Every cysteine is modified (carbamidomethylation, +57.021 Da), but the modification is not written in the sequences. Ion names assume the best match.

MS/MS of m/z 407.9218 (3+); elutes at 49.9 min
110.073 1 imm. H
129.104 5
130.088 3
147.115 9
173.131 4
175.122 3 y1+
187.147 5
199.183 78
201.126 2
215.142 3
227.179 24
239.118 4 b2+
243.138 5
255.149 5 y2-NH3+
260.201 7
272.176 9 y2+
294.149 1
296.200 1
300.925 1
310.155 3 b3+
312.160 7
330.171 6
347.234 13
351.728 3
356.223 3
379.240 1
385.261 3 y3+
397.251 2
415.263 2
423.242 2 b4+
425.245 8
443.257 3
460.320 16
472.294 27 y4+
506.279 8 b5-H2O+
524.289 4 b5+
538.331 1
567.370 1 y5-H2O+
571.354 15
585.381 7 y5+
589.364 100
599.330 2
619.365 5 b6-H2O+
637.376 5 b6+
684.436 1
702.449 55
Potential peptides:
- THALTLLSIPR - confident, 99%
Formula: C55H96N16O15
Precursor error: +15.9 ppm
Backbone bonds with an ion: 9 of 10
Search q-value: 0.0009
Precursor neutral mass: 1220.744 Da
Order not fixed by the main ion series: T1-H2

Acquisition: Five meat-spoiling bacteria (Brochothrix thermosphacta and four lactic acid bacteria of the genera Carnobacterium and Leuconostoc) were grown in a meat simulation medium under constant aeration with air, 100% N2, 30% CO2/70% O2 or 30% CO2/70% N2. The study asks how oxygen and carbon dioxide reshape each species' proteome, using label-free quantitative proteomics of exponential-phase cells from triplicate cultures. Protein digestion was performed with trypsin. Peptides were fragmented with HCD and the spectra were recorded on Q Exactive HF-X.